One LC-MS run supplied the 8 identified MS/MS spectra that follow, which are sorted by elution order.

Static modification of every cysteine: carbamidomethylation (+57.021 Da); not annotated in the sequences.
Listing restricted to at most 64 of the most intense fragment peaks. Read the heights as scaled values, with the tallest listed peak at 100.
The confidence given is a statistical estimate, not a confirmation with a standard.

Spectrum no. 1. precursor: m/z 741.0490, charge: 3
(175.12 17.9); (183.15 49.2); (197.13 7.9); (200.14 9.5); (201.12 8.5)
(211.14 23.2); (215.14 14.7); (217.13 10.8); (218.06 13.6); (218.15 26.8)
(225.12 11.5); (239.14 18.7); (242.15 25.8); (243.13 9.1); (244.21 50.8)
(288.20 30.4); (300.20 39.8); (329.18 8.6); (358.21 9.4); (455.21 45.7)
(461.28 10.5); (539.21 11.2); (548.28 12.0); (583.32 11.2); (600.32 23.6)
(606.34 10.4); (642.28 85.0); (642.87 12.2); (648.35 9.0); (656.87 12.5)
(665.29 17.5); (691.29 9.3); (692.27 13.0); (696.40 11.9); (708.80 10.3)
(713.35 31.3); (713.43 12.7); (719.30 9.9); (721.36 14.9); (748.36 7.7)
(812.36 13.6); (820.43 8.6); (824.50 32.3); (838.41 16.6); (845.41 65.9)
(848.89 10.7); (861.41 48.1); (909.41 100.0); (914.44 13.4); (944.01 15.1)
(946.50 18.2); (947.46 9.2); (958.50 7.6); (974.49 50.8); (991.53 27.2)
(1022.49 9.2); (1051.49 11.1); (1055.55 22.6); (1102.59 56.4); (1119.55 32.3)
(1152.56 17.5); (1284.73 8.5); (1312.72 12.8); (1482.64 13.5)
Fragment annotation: 218.15: y2 | 665.29: y6 | 812.36: y7 | 909.41: y8 | 455.21: y8 2+ | 1022.49: y9 | 1119.55: y10 | 548.28: b4 | 861.41: b7 | 974.49: b8 | 1102.59: b9 | 600.32: b10 2+ | 1312.72: b11 | 656.87: b11 2+ | 200.14: y2-H2O | 201.12: y2-NH3 | 748.36: y7-CH4SO | 845.41: y8-CH4SO | 958.50: y9-CH4SO | 1055.55: y10-CH4SO | 648.35: b11-NH3 2+ | 946.50: a8 | 1284.73: a11 | 692.27: internal-PFGQM(+15.99)D
Best candidate: YDLRPSELKPLPFGQM(+15.99)DAK
ID confidence: 99%

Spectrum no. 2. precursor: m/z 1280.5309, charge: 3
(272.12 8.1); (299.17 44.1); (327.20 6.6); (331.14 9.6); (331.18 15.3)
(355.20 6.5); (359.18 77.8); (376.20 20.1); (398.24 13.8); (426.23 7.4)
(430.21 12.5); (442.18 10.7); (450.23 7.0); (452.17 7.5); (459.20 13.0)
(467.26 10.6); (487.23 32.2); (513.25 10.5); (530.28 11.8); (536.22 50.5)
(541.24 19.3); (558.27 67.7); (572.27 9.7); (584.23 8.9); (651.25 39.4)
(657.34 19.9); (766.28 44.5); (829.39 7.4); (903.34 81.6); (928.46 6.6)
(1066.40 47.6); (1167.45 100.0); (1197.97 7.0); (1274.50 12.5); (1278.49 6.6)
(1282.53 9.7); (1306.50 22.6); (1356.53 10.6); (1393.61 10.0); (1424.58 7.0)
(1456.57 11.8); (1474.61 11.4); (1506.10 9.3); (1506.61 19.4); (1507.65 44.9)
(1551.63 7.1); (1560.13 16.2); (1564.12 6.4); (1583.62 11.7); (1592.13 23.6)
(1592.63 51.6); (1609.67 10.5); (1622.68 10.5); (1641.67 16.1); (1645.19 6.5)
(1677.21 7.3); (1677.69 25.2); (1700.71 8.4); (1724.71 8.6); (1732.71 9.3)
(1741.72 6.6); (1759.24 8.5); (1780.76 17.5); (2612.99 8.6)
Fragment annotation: 536.22: y4 | 651.25: y5 | 766.28: y6 | 903.34: y7 | 452.17: y7 2+ | 1066.40: y8 | 1167.45: y9 | 584.23: y9 2+ | 1393.61: y11 | 1507.65: y12 | 1622.68: y13 | 1780.76: y15 | 1197.97: y20 2+ | 1306.50: y22 2+ | 1456.57: y25 2+ | 1506.10: y26 2+ | 1592.13: y28 2+ | 1641.67: y29 2+ | 359.18: b3 | 487.23: b4 | 558.27: b5 | 657.34: b6 | 829.39: b8 | 928.46: b9 | 1732.71: b31 2+ | 1274.50: y22-CH4SO 2+ | 1424.58: y25-CH4SO 2+ | 1560.13: y28-CH4SO 2+ | 1583.62: y28-NH3 2+ | 1609.67: y29-CH4SO 2+ | 541.24: b5-NH3 | 331.18: a3 | 530.28: a5 | 272.12: internal-VGD | 299.17: internal-VQA | 327.20: internal-VVQ | 398.24: internal-VVQA | 1506.61: y26 2+ isotope | 1592.63: y28 2+ isotope
Best candidate: CVVQAVGDVSNVGCGYCSM(+15.99)GTDNIITYHDDCNSR
ID confidence: 99%

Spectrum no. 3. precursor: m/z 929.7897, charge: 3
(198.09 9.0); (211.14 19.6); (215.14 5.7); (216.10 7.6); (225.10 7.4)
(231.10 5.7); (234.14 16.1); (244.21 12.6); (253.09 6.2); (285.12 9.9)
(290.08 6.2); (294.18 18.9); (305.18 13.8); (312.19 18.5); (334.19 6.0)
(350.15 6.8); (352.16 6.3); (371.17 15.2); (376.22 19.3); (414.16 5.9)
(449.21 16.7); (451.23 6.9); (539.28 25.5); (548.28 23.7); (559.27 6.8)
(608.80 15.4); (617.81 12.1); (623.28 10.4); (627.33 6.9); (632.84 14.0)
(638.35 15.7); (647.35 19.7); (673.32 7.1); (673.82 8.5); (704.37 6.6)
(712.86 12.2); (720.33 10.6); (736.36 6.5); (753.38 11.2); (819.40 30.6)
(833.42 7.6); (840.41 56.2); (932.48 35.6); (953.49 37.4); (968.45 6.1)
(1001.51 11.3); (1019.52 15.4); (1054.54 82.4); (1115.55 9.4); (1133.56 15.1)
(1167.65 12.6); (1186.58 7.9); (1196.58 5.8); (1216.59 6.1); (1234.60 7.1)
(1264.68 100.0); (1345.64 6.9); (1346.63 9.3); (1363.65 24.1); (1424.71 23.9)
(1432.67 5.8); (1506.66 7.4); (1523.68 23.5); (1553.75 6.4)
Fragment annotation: 234.14: y2 | 305.18: y3 | 376.22: y4 | 539.28: y5 | 638.35: y6 | 753.38: y7 | 840.41: y8 | 953.49: y9 | 1054.54: y10 | 1264.68: y12 | 632.84: y12 2+ | 1424.71: y13 | 712.86: y13 2+ | 1553.75: y14 | 334.19: b3 | 449.21: b4 | 548.28: b5 | 647.35: b6 | 819.40: b8 | 932.48: b9 | 1019.52: b10 | 1133.56: b11 | 1234.60: b12 | 617.81: b12 2+ | 1363.65: b13 | 1523.68: b14 | 1001.51: b10-H2O | 1115.55: b11-H2O | 1216.59: b12-H2O | 608.80: b12-H2O 2+ | 1345.64: b13-H2O | 1346.63: b13-NH3 | 673.32: b13-H2O 2+ | 673.82: b13-NH3 2+ | 1506.66: b14-NH3 | 198.09: internal-NT-H2O | 211.14: internal-PI | 215.14: internal-IT | 216.10: internal-NT | 225.10: internal-HD-CO | 231.10: internal-TE | 253.09: internal-HD | 290.08: internal-EC | 294.18: internal-PIT-H2O | 312.19: internal-PIT | 350.15: internal-PHD | 352.16: internal-HDV | 371.17: internal-CPI | 451.23: internal-HDVV | 627.33: internal-PITISD
Best candidate: VPHDVVGDISNTECPITISDVYAASK
ID confidence: 99%

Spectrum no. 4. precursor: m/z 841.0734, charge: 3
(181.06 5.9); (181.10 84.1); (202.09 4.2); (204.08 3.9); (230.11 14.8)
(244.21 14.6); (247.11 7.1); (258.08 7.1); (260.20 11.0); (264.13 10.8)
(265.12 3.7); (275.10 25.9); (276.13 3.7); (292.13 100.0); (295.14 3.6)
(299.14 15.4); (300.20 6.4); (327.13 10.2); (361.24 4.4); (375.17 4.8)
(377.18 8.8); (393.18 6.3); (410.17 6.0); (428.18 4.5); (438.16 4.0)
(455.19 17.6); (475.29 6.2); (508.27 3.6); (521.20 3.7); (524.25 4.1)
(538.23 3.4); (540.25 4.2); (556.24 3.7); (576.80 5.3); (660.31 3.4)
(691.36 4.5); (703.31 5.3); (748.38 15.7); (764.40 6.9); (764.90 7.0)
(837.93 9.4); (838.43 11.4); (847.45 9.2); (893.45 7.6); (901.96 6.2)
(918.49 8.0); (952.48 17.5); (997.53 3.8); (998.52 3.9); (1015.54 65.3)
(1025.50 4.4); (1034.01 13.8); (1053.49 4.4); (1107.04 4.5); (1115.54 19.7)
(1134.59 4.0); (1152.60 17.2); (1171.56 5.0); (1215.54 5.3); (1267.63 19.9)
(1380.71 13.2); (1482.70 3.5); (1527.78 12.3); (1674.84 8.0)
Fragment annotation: 260.20: y2 | 361.24: y3 | 475.29: y4 | 691.36: y6 | 748.38: y7 | 847.45: y8 | 918.49: y9 | 1015.54: y10 | 508.27: y10 2+ | 1152.60: y11 | 576.80: y11 2+ | 1267.63: y12 | 1380.71: y13 | 1527.78: y14 | 764.40: y14 2+ | 1674.84: y15 | 837.93: y15 2+ | 901.96: y16 2+ | 952.48: y17 2+ | 1034.01: y18 2+ | 1115.54: y19 2+ | 292.13: b2 | 455.19: b3 | 997.53: y10-H2O | 998.52: y10-NH3 | 1134.59: y11-H2O | 893.45: y16-NH3 2+ | 1025.50: y18-NH3 2+ | 1107.04: y19-NH3 2+ | 275.10: b2-NH3 | 438.16: b3-NH3 | 264.13: a2 | 230.11: internal-TQ | 247.11: internal-YT-H2O | 265.12: internal-YT | 276.13: internal-QF | 295.14: internal-FF | 299.14: internal-YY-CO | 327.13: internal-YY | 375.17: internal-YTQ-H2O | 377.18: internal-TQF | 393.18: internal-YTQ | 410.17: internal-YYT-H2O | 428.18: internal-YYT | 524.25: internal-TQFF | 540.25: internal-YTQF | 556.24: internal-QYYT | 764.90: y14 2+ isotope | 838.43: y15 2+ isotope
Best candidate: YQYYTQFFIDHPAVGSENTIK
ID confidence: 99%

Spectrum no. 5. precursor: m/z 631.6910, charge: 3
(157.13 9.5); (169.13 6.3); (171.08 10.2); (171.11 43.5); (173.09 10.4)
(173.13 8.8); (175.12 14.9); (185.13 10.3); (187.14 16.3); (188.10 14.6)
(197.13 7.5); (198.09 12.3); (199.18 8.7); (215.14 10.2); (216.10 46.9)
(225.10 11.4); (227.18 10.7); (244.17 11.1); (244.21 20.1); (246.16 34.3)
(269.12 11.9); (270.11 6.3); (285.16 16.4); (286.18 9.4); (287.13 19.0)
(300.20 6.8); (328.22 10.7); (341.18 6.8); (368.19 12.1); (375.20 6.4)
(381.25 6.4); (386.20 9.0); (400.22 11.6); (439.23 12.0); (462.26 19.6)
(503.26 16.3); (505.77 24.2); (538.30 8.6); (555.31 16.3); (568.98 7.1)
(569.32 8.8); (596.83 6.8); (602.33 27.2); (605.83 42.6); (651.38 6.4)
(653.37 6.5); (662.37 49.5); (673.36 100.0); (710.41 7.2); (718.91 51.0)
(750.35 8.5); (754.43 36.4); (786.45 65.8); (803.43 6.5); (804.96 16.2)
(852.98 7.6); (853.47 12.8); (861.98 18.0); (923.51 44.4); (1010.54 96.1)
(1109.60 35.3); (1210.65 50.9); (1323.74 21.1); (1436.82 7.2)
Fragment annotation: 175.12: y1 | 246.16: y2 | 375.20: y3 | 188.10: y3 2+ | 503.26: y4 | 602.33: y5 | 673.36: y6 | 786.45: y7 | 923.51: y8 | 462.26: y8 2+ | 1010.54: y9 | 505.77: y9 2+ | 1109.60: y10 | 555.31: y10 2+ | 1210.65: y11 | 605.83: y11 2+ | 1323.74: y12 | 662.37: y12 2+ | 1436.82: y13 | 718.91: y13 2+ | 754.43: y14 2+ | 804.96: y15 2+ | 861.98: y16 2+ | 171.11: b2 | 285.16: b3 | 386.20: b4 | 596.83: y11-H2O 2+ | 653.37: y12-H2O 2+ | 852.98: y16-H2O 2+ | 853.47: y16-NH3 2+ | 368.19: b4-H2O | 439.23: b5-H2O | 157.13: internal-AL-CO | 173.09: internal-TA | 185.13: internal-AL | 187.14: internal-LT-CO | 197.13: internal-LT-H2O | 198.09: internal-NT-H2O | 199.18: internal-LL-CO | 215.14: internal-LT | 216.10: internal-NT | 225.10: internal-SH | 227.18: internal-LL | 269.12: internal-NTA-H2O | 286.18: internal-TAL | 287.13: internal-NTA | 328.22: internal-LLT | 400.22: internal-LNTA
Best candidate: GLNTALLTVSHIAVQEAR
ID confidence: 99%

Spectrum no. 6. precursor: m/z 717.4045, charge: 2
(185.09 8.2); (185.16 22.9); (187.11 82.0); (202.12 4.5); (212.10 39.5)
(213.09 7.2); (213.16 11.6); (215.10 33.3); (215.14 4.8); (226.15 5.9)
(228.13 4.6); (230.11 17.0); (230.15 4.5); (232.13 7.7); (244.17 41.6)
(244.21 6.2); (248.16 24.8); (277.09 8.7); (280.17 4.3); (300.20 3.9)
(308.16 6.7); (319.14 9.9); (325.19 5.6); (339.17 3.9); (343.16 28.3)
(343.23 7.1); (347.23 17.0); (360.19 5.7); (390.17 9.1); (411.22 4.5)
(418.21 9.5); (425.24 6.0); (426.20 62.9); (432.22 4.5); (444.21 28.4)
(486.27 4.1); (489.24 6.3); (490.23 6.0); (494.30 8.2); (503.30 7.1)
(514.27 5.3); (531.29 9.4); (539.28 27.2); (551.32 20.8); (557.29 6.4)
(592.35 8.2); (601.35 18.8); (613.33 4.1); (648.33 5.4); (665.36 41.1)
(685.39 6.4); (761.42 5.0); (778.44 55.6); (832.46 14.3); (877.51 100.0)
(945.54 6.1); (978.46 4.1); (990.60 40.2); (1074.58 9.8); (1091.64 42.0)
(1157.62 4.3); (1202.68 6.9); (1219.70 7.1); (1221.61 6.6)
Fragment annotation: 248.16: y2 | 347.23: y3 | 494.30: y4 | 551.32: y5 | 665.36: y6 | 778.44: y7 | 877.51: y8 | 990.60: y9 | 1091.64: y10 | 1219.70: y11 | 215.10: b2 | 343.16: b3 | 444.21: b4 | 557.29: b5 | 230.15: y2-H2O | 648.33: y6-NH3 | 761.42: y7-NH3 | 1202.68: y11-NH3 | 601.35: y11-H2O 2+ | 426.20: b4-H2O | 539.28: b5-H2O | 187.11: a2 | 202.12: internal-QT-CO | 212.10: internal-QT-H2O | 215.14: internal-TI | 228.13: internal-VQ | 230.11: internal-QT | 319.14: internal-NGF | 418.21: internal-NGFV | 432.22: internal-LNGF
Best candidate: DVQTIVLNGFVTK
ID confidence: 99%
Likely also present: IVM(+15.99)ELFNDIVPK (2+), giving 213.16: b2 | 244.17: y2 | 343.23: y3 | 360.19: b3 | 489.24: b4 | 685.39: y6 | 832.46: y7 | 945.54: y8 | 978.46: b8 | 1074.58: y9 | 1221.61: y10

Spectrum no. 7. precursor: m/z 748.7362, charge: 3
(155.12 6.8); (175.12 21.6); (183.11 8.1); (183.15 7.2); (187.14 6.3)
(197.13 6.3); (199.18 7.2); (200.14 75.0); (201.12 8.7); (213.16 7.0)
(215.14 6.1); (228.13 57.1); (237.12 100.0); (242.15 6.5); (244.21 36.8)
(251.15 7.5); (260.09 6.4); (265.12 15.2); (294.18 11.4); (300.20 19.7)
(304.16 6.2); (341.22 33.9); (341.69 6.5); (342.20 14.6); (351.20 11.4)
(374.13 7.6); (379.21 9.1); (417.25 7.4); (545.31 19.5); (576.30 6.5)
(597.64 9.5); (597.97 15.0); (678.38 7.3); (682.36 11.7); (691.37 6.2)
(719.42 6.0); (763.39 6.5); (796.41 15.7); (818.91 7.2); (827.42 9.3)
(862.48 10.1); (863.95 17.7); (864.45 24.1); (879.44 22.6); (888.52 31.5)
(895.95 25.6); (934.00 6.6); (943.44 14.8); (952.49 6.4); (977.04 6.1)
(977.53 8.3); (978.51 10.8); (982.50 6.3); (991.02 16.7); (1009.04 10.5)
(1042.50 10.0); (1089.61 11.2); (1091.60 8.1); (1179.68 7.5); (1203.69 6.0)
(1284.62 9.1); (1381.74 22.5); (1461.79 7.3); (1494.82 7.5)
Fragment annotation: 175.12: y1 | 304.16: y2 | 417.25: y3 | 545.31: y4 | 682.36: y5 | 341.69: y5 2+ | 796.41: y6 | 943.44: y7 | 1042.50: y8 | 763.39: y12 2+ | 827.42: y13 2+ | 895.95: y14 2+ | 952.49: y15 2+ | 1009.04: y16 2+ | 228.13: b2 | 341.22: b3 | 719.42: b6 | 1089.61: b9 | 879.44: y7-CH4SO | 978.51: y8-CH4SO | 1091.60: y9-CH4SO | 1461.79: y12-CH4SO | 818.91: y13-NH3 2+ | 863.95: y14-CH4SO 2+ | 977.04: y16-CH4SO 2+ | 200.14: a2 | 213.16: internal-LV | 242.15: internal-QL | 251.15: internal-IH | 342.20: internal-ELV | 379.21: internal-IHQ | 864.45: y14-CH4SO 2+ isotope | 977.53: y16-CH4SO 2+ isotope
Best candidate: NILIHQLQELVM(+15.99)NHQIER
ID confidence: 99%
Likely also present: TYNGSDLISDYKPILVDGFK (3+), giving 265.12: b2 | 294.18: y2 | 351.20: y3 | 678.38: y6 | 888.52: y8 | 1179.68: y10 | 1381.74: y12 | 1494.82: y13

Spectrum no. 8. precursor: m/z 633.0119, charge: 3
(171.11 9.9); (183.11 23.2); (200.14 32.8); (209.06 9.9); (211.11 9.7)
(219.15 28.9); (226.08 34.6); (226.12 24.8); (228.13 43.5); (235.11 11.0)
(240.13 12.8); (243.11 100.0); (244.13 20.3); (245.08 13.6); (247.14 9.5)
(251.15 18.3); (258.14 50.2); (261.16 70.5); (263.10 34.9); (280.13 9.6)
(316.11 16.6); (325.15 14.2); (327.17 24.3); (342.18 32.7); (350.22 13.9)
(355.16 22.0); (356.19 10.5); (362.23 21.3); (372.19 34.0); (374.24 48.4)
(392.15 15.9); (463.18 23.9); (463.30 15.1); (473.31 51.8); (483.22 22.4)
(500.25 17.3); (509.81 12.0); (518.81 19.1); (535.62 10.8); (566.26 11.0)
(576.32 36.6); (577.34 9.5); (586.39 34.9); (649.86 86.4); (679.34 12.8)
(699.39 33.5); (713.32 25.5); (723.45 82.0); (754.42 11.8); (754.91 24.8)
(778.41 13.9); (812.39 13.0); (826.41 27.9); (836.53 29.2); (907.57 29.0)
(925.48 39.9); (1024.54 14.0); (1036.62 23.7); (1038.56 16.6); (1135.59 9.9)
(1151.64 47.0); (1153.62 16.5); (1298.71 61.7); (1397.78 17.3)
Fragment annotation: 261.16: y2 | 374.24: y3 | 473.31: y4 | 586.39: y5 | 723.45: y6 | 362.23: y6 2+ | 836.53: y7 | 907.57: y8 | 1036.62: y9 | 518.81: y9 2+ | 1151.64: y10 | 576.32: y10 2+ | 1298.71: y11 | 649.86: y11 2+ | 1397.78: y12 | 699.39: y12 2+ | 258.14: b3 | 372.19: b4 | 500.25: b5 | 244.13: y2-NH3 | 509.81: y9-H2O 2+ | 754.42: y13-H2O 2+ | 754.91: y13-NH3 2+ | 240.13: b3-H2O | 355.16: b4-NH3 | 483.22: b5-NH3 | 171.11: internal-GL | 200.14: internal-LN-CO | 219.15: internal-VF-CO | 228.13: internal-LN | 235.11: internal-FD-CO | 243.11: internal-NQ | 245.08: internal-DE | 247.14: internal-VF | 251.15: internal-IH | 263.10: internal-FD | 316.11: internal-DEA | 342.18: internal-NQV | 350.22: internal-HIV | 356.19: internal-LNQ | 392.15: internal-FDE | 463.18: internal-FDEA | 463.30: internal-IHIV
Best candidate: SGLNQVFDEAIHIVLNK
ID confidence: 99%

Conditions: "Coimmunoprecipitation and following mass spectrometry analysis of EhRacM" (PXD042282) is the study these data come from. Source organism: Entamoeba histolytica HM-1:IMSS. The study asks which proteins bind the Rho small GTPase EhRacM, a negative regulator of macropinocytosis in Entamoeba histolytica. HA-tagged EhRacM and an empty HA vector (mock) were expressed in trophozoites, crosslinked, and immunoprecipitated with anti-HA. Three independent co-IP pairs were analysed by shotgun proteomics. The sample: strain: HM-1:IMSS; material: trophozoites; genotype: empty vector (pEhEx-HA mock); treatment: DSP crosslinking; medium: BIS medium; extract: anti-HA co-immunoprecipitation eluate. enzyme=trypsin. Run on Orbitrap Fusion Lumos.